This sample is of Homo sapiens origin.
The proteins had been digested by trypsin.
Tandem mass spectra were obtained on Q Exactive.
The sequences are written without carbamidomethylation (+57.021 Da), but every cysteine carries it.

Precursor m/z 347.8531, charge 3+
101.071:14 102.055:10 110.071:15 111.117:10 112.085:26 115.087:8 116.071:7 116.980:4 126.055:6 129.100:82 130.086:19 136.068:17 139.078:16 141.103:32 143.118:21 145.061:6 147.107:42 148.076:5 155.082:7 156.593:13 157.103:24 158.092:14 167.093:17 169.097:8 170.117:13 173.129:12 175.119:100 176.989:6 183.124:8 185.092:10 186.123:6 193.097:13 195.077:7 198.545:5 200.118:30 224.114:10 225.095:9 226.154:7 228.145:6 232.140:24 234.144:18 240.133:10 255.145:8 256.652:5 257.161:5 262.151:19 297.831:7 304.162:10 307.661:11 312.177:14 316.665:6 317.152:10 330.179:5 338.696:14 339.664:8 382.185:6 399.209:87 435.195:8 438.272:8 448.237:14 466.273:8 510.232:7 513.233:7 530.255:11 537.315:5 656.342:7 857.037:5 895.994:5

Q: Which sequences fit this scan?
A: KQESGISHR
Reliability: very strong, 99%

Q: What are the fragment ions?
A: 175.119 y1+, 312.177 y2+, 156.593 y2++, 399.209 y3+, 256.652 y4++, 656.342 y6+, 257.161 b2+, 530.255 b5+, 158.092 y1-NH3+, 382.185 y3-NH3+, 240.133 b2-NH3+, 185.092 b3-NH3++, 513.233 b5-NH3+, 101.071 Q immonium, 102.055 E immonium, 110.071 H immonium

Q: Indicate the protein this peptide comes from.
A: Regulator of nonsense transcripts 3B (UPF3B, Q9BZI7), residues 469 to 477.

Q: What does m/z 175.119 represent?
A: The ion observed at m/z 175.119 is y1+. It represents the last residue (R), charge 1+.

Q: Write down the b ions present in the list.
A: b2 and b5.